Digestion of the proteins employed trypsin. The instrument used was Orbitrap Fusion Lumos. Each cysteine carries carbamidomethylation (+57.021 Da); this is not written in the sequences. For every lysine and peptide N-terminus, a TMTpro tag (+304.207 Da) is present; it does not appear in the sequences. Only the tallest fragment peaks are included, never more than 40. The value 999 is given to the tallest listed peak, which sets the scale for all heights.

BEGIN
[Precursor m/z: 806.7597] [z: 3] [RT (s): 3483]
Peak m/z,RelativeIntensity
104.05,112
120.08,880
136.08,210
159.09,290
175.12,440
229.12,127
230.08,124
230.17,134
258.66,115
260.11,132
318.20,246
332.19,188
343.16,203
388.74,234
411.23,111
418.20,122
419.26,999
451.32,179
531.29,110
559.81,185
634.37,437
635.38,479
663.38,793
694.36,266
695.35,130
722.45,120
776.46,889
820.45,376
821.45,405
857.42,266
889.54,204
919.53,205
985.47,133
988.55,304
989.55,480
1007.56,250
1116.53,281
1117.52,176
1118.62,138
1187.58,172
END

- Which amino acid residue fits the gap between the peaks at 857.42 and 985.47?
  Difference 128.05, in line with glutamine (Q) (residue mass 128.06).

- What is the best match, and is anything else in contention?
  NPFLINDLAMQYYIQDR
Match confidence: 99%
Other candidates: none found

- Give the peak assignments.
  175.12 = y1; 418.20 = y3; 531.29 = y4; 694.36 = y5; 857.42 = y6; 985.47 = y7; 1116.53 = y8; 1187.58 = y9; 419.26 = b1; 663.38 = b3; 776.46 = b4; 889.54 = b5; 1118.62 = b7; 635.38 = a3; 229.12 = DL internal; 230.08 = ND internal; 260.11 = MQ internal; 343.16 = IND internal; 104.05 = Imm-M; 120.08 = Imm-F; 136.08 = Imm-Y

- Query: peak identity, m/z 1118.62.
  m/z 1118.62 is labelled b7, which refers to the first 7 residues (NPFLIND), charge 1+.